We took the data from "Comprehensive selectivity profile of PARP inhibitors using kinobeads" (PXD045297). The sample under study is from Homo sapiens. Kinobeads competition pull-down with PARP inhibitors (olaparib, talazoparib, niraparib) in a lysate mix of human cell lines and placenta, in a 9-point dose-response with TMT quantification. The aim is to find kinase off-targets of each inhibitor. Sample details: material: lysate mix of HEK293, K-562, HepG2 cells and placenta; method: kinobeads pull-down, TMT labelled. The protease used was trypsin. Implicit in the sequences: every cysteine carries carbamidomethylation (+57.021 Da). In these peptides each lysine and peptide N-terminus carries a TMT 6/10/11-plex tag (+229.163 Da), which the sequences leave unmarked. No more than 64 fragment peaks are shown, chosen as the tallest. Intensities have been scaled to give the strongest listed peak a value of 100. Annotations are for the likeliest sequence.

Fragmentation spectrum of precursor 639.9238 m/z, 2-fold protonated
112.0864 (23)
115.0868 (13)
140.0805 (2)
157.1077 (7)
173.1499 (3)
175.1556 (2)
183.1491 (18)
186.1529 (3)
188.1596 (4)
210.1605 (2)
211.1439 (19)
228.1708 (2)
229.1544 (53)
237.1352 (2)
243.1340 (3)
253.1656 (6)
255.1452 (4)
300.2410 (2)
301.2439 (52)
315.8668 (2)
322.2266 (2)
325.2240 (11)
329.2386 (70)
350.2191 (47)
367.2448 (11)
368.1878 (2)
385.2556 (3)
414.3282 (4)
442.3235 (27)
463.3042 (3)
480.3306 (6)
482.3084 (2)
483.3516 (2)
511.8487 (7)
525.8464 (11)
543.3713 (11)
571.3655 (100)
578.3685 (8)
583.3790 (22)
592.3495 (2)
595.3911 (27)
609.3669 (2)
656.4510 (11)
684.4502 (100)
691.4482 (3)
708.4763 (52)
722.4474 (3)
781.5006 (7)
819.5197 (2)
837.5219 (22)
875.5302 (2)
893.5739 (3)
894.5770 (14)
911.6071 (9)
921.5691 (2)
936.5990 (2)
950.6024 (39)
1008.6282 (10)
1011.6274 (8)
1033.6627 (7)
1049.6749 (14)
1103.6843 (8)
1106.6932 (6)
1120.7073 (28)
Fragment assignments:
571.37  b3
684.45  b4
329.24  b1
229.15  y2
708.48  y6
301.24  a1
950.60  y8
442.32  b2
595.39  y5
112.09  imm(R-NH3)
837.52  y7
211.14  y2-H2O
656.45  a4
543.37  a3
525.85  b7++
367.24  y3-H2O
578.37  y5-NH3
781.50  b5
1033.66  b7-NH3
480.33  y4-H2O
414.33  a2
243.13  internal-IE
691.45  y6-NH3
385.26  y3
Call: VIELPLRPL
Confidence in the match: confident
Modified residues: only the fixed ones | Chemical formula: C58[13C]4H108N13[15N]O14 | Error: +4.4 ppm | Explained intensity: 70% | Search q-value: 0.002 | Organism: Homo sapiens | Observed mass: 1277.833 Da | Order not fixed by the main ion series: P8-L9